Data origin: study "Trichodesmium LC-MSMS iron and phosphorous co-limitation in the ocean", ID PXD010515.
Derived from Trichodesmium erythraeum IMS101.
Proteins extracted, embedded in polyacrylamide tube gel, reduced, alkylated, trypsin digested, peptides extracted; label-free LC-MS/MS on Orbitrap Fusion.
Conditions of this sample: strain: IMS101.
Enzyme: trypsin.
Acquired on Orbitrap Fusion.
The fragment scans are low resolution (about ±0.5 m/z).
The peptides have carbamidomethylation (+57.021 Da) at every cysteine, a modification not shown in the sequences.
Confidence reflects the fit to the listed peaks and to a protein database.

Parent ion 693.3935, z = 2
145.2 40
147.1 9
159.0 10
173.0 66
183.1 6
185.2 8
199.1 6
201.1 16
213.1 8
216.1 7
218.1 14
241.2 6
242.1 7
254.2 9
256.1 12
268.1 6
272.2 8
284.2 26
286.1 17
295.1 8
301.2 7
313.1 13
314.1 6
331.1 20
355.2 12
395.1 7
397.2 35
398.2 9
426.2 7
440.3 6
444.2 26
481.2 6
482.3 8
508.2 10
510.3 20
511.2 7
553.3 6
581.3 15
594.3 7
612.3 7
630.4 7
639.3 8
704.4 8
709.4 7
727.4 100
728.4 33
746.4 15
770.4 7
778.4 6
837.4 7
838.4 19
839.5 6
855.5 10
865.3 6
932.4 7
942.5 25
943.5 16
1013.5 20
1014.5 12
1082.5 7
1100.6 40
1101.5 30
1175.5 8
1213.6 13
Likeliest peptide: TALSASQPWLLAK
P(correct): 99%
Alternatives: none
Chemical formula: C64H104N16O18
Calculated monoisotopic mass: 1384.7715 Da
Error: +0.7 ppm
Matched intensity: 65%
Protein's organism: Trichodesmium erythraeum
Assignments: y6 at 727.4 | b2 at 173.0 | y10 at 1100.6 | a2 at 145.2 | y6 isotope at 728.4 | y10 isotope at 1101.5 | y4 or b5 at 444.2 | y8 at 942.5 | y9 at 1013.5 | y3 at 331.1 | y7-NH3 at 838.4 | b3 at 286.1 | y2-NH3 at 201.1 | y8 isotope at 943.5 | y2 at 218.1 | y11 at 1213.6 | y3-H2O at 313.1 | b4-H2O at 355.2 | y9 isotope at 1014.5 | y7 at 855.5 | immonium W at 159.0 | y1 at 147.1 | y6-H2O at 709.4 | y5 at 630.4 | y5-H2O at 612.3 | y10-H2O at 1082.5 | b5-H2O at 426.2 | y7-H2O at 837.4 | b3-H2O at 268.1 | y7-NH3 isotope at 839.5